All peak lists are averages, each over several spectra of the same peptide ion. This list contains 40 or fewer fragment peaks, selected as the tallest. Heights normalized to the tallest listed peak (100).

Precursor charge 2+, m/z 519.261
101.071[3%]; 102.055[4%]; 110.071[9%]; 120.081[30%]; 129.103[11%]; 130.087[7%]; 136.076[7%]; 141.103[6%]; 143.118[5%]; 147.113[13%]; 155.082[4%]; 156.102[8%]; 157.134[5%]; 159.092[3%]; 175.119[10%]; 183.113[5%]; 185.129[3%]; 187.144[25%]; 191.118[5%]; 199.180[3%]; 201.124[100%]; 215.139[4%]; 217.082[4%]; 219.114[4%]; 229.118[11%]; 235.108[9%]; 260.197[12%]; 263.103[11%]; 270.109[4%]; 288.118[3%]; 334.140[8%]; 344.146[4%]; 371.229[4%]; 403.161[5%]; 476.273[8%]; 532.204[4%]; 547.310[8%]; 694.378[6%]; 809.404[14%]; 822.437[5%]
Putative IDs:
1. DIDFASELK (high)
Calculated mass: 1036.5077 Da; Cleavages seen: 6 of 8; Order taken from the database: D1-I2, S6-E7
Marked peaks: 201.12: a2 | 120.08: imm(F) | 809.40: y7 | 147.11: y1 | 260.20: y2 | 129.10: y1-18 | 229.12: b2 | 263.10: int DF | 235.11: int DF-28 | 547.31: y5 | 476.27: y4 | 334.14: int DFA | 130.09: y1-17 | 694.38: y6 | 191.12: int FA-28 | 270.11: int ASE-18 | 344.15: b3 | 217.08: int SE | 219.11: int FA | 371.23: y3-18 | 102.06: imm(E) | 288.12: int ASE

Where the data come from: Source organism: Escherichia coli. The fragments were produced by HCD.